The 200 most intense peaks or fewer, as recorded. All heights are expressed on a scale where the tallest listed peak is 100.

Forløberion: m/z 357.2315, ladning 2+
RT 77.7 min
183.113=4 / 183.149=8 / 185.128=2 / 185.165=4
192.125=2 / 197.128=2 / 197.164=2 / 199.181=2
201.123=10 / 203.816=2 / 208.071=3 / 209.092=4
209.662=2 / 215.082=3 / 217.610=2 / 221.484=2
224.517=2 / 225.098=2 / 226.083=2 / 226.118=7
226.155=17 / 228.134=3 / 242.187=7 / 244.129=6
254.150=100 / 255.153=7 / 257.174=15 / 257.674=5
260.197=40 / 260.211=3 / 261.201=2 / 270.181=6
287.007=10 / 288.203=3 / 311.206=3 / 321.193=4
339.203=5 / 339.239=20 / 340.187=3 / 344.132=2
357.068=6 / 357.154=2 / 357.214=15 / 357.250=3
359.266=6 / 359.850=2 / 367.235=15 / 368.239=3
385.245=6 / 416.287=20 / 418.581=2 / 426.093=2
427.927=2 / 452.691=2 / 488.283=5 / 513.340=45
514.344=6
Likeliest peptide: SIPGVLK
Probability correct: 0.95
Mods: none | Molecular formula: C33H60N8O9 | Calculated mass: 712.4483 Da | Mass error: +0.2 ppm | Explained intensity: 62% | Backbone bonds with an ion: 4 of 6 | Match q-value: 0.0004 | Protein match: NADPH-dependent FMN reductase-like domain-containing protein (CT1462, Q8KCF9) | Observed mass: 712.448 Da | Order not fixed by the main ion series: S1-I2, L6-K7
Marked peaks: {"254.150": "internal PGV", "513.340": "y5", "260.197": "y2", "416.287": "y4", "257.174": "y5²⁺", "367.235": "internal IPGV", "201.123": "b2", "255.153": "internal PGV+i", "242.187": "y2-H2O", "359.266": "y3", "270.181": "a3", "514.344": "y5+i", "257.674": "y5²⁺+i", "183.113": "b2-H2O", "368.239": "internal IPGV+i", "261.201": "y2+i"}

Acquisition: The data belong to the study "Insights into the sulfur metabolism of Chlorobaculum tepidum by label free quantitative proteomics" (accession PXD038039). Derived from Chlorobaculum tepidum TLS. Conditions of this sample: material: whole cell lysate; time: 40 hours post incubation. Proteins were cut into peptides with trypsin. Precursor fragmentation: HCD.